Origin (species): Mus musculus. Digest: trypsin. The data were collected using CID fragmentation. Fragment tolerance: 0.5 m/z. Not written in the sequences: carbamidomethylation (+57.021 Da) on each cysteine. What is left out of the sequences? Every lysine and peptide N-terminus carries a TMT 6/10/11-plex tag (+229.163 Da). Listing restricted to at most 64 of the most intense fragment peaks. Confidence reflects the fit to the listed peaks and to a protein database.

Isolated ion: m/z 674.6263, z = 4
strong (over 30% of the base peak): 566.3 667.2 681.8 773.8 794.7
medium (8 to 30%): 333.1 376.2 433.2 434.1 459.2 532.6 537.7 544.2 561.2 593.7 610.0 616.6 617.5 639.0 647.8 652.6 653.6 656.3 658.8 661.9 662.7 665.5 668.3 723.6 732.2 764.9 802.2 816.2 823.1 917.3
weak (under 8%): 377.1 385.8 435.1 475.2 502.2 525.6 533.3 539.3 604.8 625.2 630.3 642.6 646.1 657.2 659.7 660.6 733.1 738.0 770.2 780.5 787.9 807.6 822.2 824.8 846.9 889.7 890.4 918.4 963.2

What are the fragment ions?
376.2: y1
377.1: y1+i
537.7: y7^2
566.3: y8^2
667.2: y10^2
681.8: b10^2
732.2: b11^2
773.8: b12-18^2
787.9: y12^2
816.2: y13^2
846.9: b14^2
917.3: b6
918.4: b6+i

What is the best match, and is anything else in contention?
{"VAEQLFFGQITTGAQDDLRK": "confident"}

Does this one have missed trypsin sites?
n = 1; after R19.

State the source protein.
Mitochondrial inner membrane m-AAA protease component AFG3L1 (Afg3l1, Q920A7), residues 625 to 644.

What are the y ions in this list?
y1, y7, y8, y10, y12 and y13.